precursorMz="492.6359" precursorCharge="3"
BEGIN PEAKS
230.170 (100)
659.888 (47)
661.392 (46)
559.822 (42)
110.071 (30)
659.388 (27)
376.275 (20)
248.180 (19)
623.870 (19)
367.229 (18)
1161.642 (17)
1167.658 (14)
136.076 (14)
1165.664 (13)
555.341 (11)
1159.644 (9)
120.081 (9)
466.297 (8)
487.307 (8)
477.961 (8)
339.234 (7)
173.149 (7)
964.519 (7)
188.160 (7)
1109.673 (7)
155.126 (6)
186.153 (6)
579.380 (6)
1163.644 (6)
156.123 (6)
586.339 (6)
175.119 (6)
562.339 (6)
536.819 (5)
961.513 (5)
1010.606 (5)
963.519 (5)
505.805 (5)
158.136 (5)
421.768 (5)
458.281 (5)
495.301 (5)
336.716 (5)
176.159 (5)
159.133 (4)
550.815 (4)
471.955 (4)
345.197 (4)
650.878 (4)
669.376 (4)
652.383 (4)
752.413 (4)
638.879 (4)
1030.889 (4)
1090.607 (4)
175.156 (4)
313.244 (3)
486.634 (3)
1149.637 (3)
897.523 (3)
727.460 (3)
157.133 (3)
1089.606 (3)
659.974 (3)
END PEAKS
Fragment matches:
* 110.071 = imm H
* 230.170 = tag ion
* 339.234 = a1
* 367.229 = b1
* 376.275 = y1
* 466.297 = b2
* 486.634 = precursor-H2O^3+
* 505.805 = y7^2+
* 550.815 = b8^2+
* 555.341 = y8^2+
* 579.380 = b3
* 897.523 = y6
* 1010.606 = y7
* 1109.673 = y8
Putative peptide: [+229.1629]-HVLVTLGEK[+229.1629] with a sodium ion in place of a proton (+21.982 Da); the site is not settled
Assignment confidence: high, 90%
Competing matches: -
Taxon: Mus musculus

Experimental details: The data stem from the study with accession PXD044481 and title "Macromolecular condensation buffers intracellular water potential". Sample species: Mus musculus. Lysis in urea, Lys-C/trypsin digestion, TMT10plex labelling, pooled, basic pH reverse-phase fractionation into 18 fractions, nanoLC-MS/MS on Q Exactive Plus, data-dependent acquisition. Recorded for this sample: material: primary lung fibroblasts; tmt channels: control, hypoosmotic, hyperosmotic, low temperature, high temperature (duplicates) mixed in one run. For digestion, trypsin was used. Fragmentation was done with HCD.